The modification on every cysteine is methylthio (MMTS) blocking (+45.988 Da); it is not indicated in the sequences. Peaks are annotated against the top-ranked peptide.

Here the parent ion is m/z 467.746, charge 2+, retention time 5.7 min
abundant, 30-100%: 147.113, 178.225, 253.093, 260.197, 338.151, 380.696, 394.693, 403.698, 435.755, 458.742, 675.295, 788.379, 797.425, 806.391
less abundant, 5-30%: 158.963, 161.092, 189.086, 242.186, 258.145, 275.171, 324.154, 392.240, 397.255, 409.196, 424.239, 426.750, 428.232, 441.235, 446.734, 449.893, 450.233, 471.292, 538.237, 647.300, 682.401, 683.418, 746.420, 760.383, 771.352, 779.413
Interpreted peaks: 147.113 y1; 260.197 y2; 397.255 y3; 682.401 y5; 797.425 y6; 253.093 b2; 409.196 b3; 538.237 b4; 675.295 b5; 338.151 b5^2; 788.379 b6; 394.693 b6^2; 242.186 y2-H2O; 779.413 y6-H2O; 771.352 b6-NH3; 647.300 a5; 760.383 a6; 458.742 p-H2O^2
Potential peptides:
1) HDREHLK (very strong, 99%)
Explained intensity: 62%; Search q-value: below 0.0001; Source protein: Ankyrin repeat domain-containing protein 11 (Ankrd11, E9Q4F7); Location: 693-699; Protein's organism: Mus musculus; Precursor neutral mass: 933.477 Da; Order not shown by the fragments: none

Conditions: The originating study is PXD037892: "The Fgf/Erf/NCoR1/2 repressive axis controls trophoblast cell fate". Species of origin: Mus musculus. Protein digestion was performed with trypsin. Which fragmentation method? HCD.